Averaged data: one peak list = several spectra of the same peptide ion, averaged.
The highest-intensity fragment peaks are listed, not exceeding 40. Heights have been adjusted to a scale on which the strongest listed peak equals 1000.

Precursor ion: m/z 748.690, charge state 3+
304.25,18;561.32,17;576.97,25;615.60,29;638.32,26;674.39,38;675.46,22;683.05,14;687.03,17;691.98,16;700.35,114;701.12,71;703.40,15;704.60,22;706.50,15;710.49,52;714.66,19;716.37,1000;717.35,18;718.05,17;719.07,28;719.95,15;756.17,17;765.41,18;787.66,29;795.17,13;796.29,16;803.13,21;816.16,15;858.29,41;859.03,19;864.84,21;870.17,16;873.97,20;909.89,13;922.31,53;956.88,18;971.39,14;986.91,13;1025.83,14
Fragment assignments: 787.66: y6; 864.84: y14(2+); 576.97: y14(3+); 638.32: y16-98(3+); 716.37: precursor-98(3+)
Proposed sequence: SFS(ph)DVRNVIEDDIIKEER
Match confidence: weak, 55%
Next best: S(ph)FSDVRNVIEDDIIKEER (very weak, 35%)
Positional isomers that this scan does not fully resolve.

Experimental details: Biological source: Plasmodium falciparum. The fragmentation method was CID. Fragment masses are of low resolution, good to about 0.5 m/z.